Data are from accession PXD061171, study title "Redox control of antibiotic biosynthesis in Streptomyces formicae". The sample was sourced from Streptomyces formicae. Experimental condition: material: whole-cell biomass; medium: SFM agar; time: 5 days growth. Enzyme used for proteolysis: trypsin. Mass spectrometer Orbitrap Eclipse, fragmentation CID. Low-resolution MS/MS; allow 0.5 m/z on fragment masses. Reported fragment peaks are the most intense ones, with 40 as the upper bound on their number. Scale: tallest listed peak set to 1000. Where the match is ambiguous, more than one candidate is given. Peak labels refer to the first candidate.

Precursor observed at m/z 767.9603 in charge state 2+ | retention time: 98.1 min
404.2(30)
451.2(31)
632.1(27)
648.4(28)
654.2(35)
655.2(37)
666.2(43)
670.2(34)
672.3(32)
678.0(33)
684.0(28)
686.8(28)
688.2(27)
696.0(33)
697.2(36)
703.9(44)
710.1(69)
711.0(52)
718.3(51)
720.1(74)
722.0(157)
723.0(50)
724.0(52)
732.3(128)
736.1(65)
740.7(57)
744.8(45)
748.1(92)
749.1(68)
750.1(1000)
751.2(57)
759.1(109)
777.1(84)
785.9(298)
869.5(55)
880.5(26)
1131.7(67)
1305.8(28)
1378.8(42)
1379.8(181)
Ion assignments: {"b1+": 404.2, "y1+": 451.2, "b3-H2O+": 648.4, "y3+": 655.2, "b3+": 666.2, "precursor-H2O++": 759.1, "y5+": 869.5, "b5+": 880.5, "y7+": 1131.7}
Putative peptide: (+304.21)-VFDTLFGK(+304.21)
Certainty: 90%
Other contenders: n/a
Elemental formula: C61[13C]14H117N11[15N]4O18
Mass error: +0.5 ppm
Source protein: O-methyltransferase (KY5_6672c, A0A291QIR9)
Residues: 129-136
Organism: Streptomyces formicae
Neutral mass: 1533.906 Da
Stretches of unproven order: F2-D3, T4-L5, F6-G7